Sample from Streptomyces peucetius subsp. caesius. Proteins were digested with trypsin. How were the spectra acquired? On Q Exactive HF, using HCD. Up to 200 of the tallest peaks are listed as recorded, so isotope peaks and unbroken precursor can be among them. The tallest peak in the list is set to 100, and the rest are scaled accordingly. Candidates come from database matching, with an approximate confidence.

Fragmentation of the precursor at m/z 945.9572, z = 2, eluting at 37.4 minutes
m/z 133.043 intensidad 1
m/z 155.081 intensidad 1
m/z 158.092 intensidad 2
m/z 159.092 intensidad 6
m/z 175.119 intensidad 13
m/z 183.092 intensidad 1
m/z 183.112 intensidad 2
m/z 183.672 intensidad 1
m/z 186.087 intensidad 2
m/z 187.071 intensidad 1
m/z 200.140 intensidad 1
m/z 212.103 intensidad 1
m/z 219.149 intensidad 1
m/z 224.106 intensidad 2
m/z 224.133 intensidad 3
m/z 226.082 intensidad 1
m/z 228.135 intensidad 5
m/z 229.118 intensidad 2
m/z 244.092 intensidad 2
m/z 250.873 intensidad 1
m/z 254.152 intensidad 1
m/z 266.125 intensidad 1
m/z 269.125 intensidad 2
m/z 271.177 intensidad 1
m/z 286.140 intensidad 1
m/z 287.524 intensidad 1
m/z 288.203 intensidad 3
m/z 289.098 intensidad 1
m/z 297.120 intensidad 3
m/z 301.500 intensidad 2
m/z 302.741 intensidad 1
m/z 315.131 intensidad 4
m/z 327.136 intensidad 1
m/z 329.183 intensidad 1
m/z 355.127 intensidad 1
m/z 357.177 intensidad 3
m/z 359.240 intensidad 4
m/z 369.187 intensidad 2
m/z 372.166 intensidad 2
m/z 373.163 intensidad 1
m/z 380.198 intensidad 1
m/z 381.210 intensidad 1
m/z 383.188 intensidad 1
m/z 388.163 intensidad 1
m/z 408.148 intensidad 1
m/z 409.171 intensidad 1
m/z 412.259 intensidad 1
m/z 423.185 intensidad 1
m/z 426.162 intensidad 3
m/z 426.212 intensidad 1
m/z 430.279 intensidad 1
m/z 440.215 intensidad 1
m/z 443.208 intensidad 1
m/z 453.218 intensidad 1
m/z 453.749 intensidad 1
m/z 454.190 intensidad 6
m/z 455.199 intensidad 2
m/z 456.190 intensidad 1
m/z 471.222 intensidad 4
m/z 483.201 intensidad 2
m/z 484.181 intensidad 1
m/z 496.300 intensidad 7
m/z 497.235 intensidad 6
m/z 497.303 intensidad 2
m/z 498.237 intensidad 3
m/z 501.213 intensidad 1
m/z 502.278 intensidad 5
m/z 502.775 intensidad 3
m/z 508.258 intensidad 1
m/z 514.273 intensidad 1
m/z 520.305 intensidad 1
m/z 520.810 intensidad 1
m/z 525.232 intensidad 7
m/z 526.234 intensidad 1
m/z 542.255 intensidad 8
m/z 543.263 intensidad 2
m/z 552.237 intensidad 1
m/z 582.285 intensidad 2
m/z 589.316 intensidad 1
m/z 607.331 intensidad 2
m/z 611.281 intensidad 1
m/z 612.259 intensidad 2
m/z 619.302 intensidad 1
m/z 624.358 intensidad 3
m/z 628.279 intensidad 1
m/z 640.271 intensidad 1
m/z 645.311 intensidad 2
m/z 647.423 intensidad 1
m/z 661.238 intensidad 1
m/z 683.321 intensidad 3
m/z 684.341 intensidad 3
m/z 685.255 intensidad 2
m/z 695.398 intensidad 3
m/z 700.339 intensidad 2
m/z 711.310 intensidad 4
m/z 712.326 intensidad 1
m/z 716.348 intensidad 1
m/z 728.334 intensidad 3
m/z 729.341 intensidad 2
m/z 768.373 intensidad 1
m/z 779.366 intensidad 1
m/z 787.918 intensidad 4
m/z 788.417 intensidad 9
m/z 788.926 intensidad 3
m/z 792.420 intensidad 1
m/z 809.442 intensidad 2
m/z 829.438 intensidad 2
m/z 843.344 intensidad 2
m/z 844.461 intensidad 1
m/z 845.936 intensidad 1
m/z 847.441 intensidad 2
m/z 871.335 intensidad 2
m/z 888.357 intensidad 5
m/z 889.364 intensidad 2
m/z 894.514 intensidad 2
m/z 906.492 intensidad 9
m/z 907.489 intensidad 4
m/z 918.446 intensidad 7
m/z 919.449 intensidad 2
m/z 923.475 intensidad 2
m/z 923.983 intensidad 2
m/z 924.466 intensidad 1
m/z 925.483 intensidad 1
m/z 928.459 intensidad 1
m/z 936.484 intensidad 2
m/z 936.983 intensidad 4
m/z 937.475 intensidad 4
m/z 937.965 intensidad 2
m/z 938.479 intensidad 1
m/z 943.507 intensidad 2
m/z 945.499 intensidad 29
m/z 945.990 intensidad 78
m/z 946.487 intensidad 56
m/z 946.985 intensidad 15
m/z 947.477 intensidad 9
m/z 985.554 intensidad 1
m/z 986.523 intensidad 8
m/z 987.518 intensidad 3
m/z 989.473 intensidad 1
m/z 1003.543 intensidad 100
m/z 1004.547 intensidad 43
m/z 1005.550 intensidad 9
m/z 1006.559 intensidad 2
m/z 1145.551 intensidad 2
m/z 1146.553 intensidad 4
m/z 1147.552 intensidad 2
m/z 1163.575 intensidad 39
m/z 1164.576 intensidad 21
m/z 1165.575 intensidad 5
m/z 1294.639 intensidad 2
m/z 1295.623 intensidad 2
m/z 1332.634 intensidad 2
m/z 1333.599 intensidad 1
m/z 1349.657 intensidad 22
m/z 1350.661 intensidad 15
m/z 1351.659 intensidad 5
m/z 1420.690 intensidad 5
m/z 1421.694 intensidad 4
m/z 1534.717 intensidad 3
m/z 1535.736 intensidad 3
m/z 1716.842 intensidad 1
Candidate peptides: {"AGVENAWC(cam)PPNAQHALR": "99%"}
Modified residues: carbamidomethylation on C8
Formula: C81H123N27O24S
Monoisotopic mass: 1889.8955 Da
Precursor mass error: +2.3 ppm
Share of listed intensity explained: 55%
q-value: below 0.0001
Protein match: NAD(P)/FAD-dependent oxidoreductase (OGH68_14210, A0ABY6I8F8)
Protein's organism: Streptomyces peucetius
Measured neutral mass: 1889.900 Da
Order not shown by the fragments: A1-V3
Ion assignments: 133.043 [imm C(cam)], 158.092 [y1-NH3], 159.092 [imm W], 175.119 [y1], 186.087 [int(NA)], 200.140 [a3], 212.103 [int(PN)], 226.082 [int(EN-H2O)], 228.135 [b3], 229.118 [int(VE)], 244.092 [int(EN)], 266.125 [int(QH)], 271.177 [y2-NH3], 286.140 [int(GVE)], 288.203 [y2], 297.120 [int(ENA-H2O)], 315.131 [int(ENA)], 329.183 [a4], 357.177 [b4], 359.240 [y3], 372.166 [int(NAW)], 453.749 [y8²⁺], 454.190 [b5-NH3], 471.222 [b5], 496.300 [y4], 497.303 [y4 M+1], 501.213 [int(ENAW)], 502.278 [y9²⁺], 502.775 [y9²⁺ M+1], 525.232 [b6-NH3], 526.234 [b6-NH3 M+1], 542.255 [b6], 543.263 [b6 M+1], 582.285 [y10²⁺], 607.331 [y5-NH3], 624.358 [y5], 645.311 [int(PPNAQH)], 695.398 [y6], 700.339 [a7], 711.310 [b7-NH3], 728.334 [b7], 729.341 [b7 M+1], 792.420 [y7-NH3], 809.442 [y7], 871.335 [b8-NH3], 906.492 [y8], 907.489 [y8 M+1], 986.523 [y9-NH3], 987.518 [y9-NH3 M+1], 1003.543 [y9], 1004.547 [y9 M+1], 1005.550 [y9 M+2], 1006.559 [y9 M+3], 1146.553 [y10-NH3], 1147.552 [y10-NH3 M+1], 1163.575 [y10], 1164.576 [y10 M+1], 1165.575 [y10 M+2], 1332.634 [y11-NH3], 1349.657 [y11], 1350.661 [y11 M+1], 1351.659 [y11 M+2], 1420.690 [y12], 1421.694 [y12 M+1]